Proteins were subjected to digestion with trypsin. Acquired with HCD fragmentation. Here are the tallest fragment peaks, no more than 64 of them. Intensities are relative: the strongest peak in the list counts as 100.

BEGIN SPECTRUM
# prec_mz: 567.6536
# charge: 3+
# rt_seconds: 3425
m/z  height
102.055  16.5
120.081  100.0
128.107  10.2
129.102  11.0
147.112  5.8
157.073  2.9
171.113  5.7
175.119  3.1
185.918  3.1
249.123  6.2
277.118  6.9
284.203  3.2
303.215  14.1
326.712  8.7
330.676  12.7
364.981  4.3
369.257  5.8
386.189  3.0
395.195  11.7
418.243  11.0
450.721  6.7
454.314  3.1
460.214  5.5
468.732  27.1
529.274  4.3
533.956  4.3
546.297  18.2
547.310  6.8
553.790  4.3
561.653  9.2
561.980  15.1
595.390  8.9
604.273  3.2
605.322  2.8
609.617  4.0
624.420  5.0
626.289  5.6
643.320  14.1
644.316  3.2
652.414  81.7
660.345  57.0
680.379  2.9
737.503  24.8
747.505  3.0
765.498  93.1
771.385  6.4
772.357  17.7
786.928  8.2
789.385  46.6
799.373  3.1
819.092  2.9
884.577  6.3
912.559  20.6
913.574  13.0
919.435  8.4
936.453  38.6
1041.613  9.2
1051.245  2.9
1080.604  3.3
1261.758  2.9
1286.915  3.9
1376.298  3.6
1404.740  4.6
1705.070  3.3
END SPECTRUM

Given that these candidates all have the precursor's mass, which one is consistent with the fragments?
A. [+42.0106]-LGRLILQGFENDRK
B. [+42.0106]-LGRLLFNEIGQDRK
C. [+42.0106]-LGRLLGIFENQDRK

C - [+42.0106]-LGRLLGIFENQDRK. The counts of b and y ions that match are 5 for A, 6 for B and 17 for C.

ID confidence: 99%
Peak annotations: 120.081: imm. F, 765.498: b7, 652.414: b6, 660.345: y5, 789.385: y6, 936.453: y7, 468.732: y7++, 737.503: a7, 912.559: b8, 546.297: y4, 772.357: y6-NH3, 102.055: imm. E, 561.980: precursor-NH3+++, 303.215: y2, 643.320: y5-NH3, 330.676: y5++, 395.195: y6++, 418.243: y3, 129.102: y1-H2O, 128.107: a1, 561.653: precursor-H2O+++, 1041.613: b9, 595.390: b5, 326.712: b6++, 919.435: y7-NH3, 277.118: internal-FE, 771.385: y6-H2O, 884.577: a8, 249.123: internal-FE-CO, 147.112: y1, 171.113: internal-LG, 460.214: y7-NH3++, 624.420: a6, 553.790: y9++, 529.274: y4-NH3, 386.189: y6-H2O++